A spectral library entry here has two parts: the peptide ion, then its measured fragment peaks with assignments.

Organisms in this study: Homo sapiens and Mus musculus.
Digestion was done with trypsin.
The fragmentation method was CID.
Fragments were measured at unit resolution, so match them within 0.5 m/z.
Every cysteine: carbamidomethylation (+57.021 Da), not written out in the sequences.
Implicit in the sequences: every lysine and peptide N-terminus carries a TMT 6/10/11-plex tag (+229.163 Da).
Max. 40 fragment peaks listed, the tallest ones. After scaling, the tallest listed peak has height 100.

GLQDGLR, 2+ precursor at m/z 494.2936
643.3: 100.0 (b4)
345.2: 84.0 (y3)
485.3: 16.6 (precursor-18^2)
472.9: 15.7
616.1: 15.3
372.3: 14.6 (a2)
813.4: 11.6 (b6)
310.3: 8.7
830.4: 7.9
617.1: 7.8
376.3: 7.6
832.4: 7.3
700.6: 7.2
175.1: 6.6 (y1)
528.3: 6.3 (b3)
785.5: 6.1 (a6)
346.3: 5.2
829.5: 5.1
648.5: 4.4
400.3: 4.1 (b2)
571.4: 4.0
230.2: 3.9
831.3: 3.9
644.3: 3.6 (b4 M+1)
833.4: 3.5
328.2: 3.4 (y3-17)
488.6: 3.2
758.6: 3.1
487.3: 2.8
322.2: 2.7
461.6: 2.7
371.3: 2.5
436.2: 2.5
812.3: 2.4
460.2: 2.4 (y4)
834.3: 2.3
370.4: 2.3
759.4: 1.8
482.5: 1.8
642.3: 1.8
Chance of being right: 98%

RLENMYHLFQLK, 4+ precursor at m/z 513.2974
587.4: 100.0 (b7^2)
429.7: 43.5 (b8^3)
489.4: 39.6 (y2)
643.8: 33.0 (b8^2)
617.4: 32.5 (y3)
478.7: 31.4 (b9^3)
376.3: 31.0 (y1)
559.2: 22.1 (b11^3)
469.4: 18.5
717.6: 18.3 (b9^2)
521.4: 17.5 (b10^3)
644.5: 17.1
392.0: 16.7 (b7^3)
382.7: 15.0 (y4^2)
484.3: 9.6
600.4: 8.3 (a3 or y3-17)
764.4: 7.2 (y4)
518.9: 7.0 (b6^2)
573.4: 6.4
618.3: 6.2 (y3 M+1)
300.1: 6.0
276.2: 5.1
392.6: 4.6
420.5: 4.5
781.5: 4.2 (b10^2)
549.5: 4.2
377.2: 4.0 (y1 M+1)
374.3: 3.4
565.1: 3.2
631.7: 3.1
490.5: 3.0 (y2 M+1)
309.2: 2.9 (y3^2)
389.2: 2.7
300.7: 2.6
504.6: 2.5
498.9: 2.5
233.1: 2.1
630.0: 1.9
711.9: 1.9
632.6: 1.7
Chance of being right: 99%

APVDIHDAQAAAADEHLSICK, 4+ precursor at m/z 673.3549
693.7: 100.0 (y17^3)
612.3: 54.6 (b4)
614.8: 51.3 (b16^3)
914.9: 41.1 (y15^2)
736.4: 38.6 (y4)
624.4: 31.9 (b10^2)
758.0: 29.7 (y12^2)
652.3: 28.6
722.3: 25.5
651.1: 23.8
633.5: 23.7
853.1: 21.4 (b15^2)
441.8: 20.9
588.8: 20.7 (b9^2)
524.6: 20.4
497.8: 18.8
788.4: 18.6 (b14^2)
558.4: 18.2 (y7^2)
489.4: 16.8 (b7^2)
779.7: 16.7
1135.7: 16.3
725.3: 15.9 (b5)
849.4: 15.5 (y5)
536.3: 15.0 (y2)
858.2: 14.9
659.3: 14.6
723.0: 13.9
906.2: 13.8
655.8: 13.5
737.3: 13.0 (y4 M+1)
493.8: 12.5 (y6^2)
695.5: 11.8 (b12^2)
660.0: 11.4 (b11^2)
376.3: 11.2 (y1)
857.4: 11.1 (y14^2)
642.8: 10.9
638.8: 10.4
745.1: 9.8
881.8: 9.7
744.4: 9.6
Chance of being right: 99%

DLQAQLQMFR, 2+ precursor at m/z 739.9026
785.4: 100.0 (b5)
730.9: 73.1 (precursor-18^2)
586.4: 68.8 (b3)
726.8: 62.5
727.7: 54.3
1026.6: 52.8 (b7)
345.5: 50.1
893.4: 49.5 (y7)
1134.6: 47.7 (y9)
689.3: 44.1
713.2: 42.1
1021.5: 37.4 (y8)
458.3: 37.3 (b2)
657.6: 37.3
868.2: 35.4
569.5: 34.8
705.9: 34.8
1321.7: 34.1
724.7: 34.0
731.8: 32.6
668.5: 31.4
733.5: 28.6
729.0: 26.6
1322.5: 26.6
564.1: 26.0
926.3: 25.9
1157.7: 25.6 (b8)
1320.6: 25.3
636.4: 24.5
699.1: 23.6
1231.6: 23.4
1249.7: 23.2
562.3: 22.9
758.8: 22.5
273.2: 22.2
898.4: 22.0 (b6)
1324.7: 21.7
1323.8: 21.5
704.7: 21.4
1135.4: 20.7 (y9 M+1)
Chance of being right: 99%

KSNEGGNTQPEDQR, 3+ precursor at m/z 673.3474
858.5: 100.0 (b12^2)
303.3: 34.9 (y2)
687.9: 22.9 (b9^2)
931.0: 11.3
644.2: 10.9 (y5)
573.5: 9.4 (b7^2)
459.2: 8.5 (b4^2)
850.2: 7.5
623.7: 7.2
662.0: 6.9
849.4: 6.6
932.1: 5.2
801.0: 5.1 (b11^2)
609.9: 5.0
667.3: 4.4
1374.9: 4.4 (b9)
930.3: 4.4
615.0: 4.3 (b8-18^2)
286.2: 3.9 (y2-17)
922.0: 3.8
792.2: 3.7 (b11-18^2)
678.8: 3.6
342.1: 3.3
304.1: 3.2
487.6: 3.1
632.4: 3.1
418.5: 2.9 (y3)
658.6: 2.8
445.1: 2.8
394.9: 2.8 (b3^2)
679.5: 2.7
1101.5: 2.5 (y10)
516.3: 2.4 (b6^2)
689.1: 2.3
380.7: 2.0
1558.3: 2.0
1246.6: 1.9 (b8)
269.1: 1.7
772.3: 1.7
268.1: 1.7
Chance of being right: 99%

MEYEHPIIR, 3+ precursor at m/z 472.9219
498.3: 100.0 (y4)
460.3: 77.1 (b5^2)
782.4: 41.1 (b4)
249.7: 13.6 (y4^2)
446.2: 13.1
499.3: 11.0 (y4 M+1)
318.2: 10.4 (y5^2)
490.2: 8.3 (b2)
653.1: 7.5 (b3)
464.3: 6.2 (y7^2)
622.0: 5.9 (b8^2)
466.9: 5.5 (precursor-18^3)
401.4: 5.5 (y3)
919.3: 5.5 (b5)
565.3: 4.6 (b7^2)
635.3: 4.2
288.3: 3.9 (y2)
783.4: 3.6 (b4 M+1)
430.4: 3.0
309.3: 2.8 (y5-18^2)
631.1: 2.6
459.1: 2.5
551.2: 1.9
781.4: 1.9
920.3: 1.9 (b5 M+1)
437.2: 1.8
448.1: 1.7
446.8: 1.5
175.0: 1.5
630.2: 1.3
891.3: 1.3
438.3: 1.3
461.5: 1.1
784.1: 1.1
451.2: 1.1
402.3: 1.0 (y3 M+1)
559.0: 1.0
318.9: 1.0
Chance of being right: 99%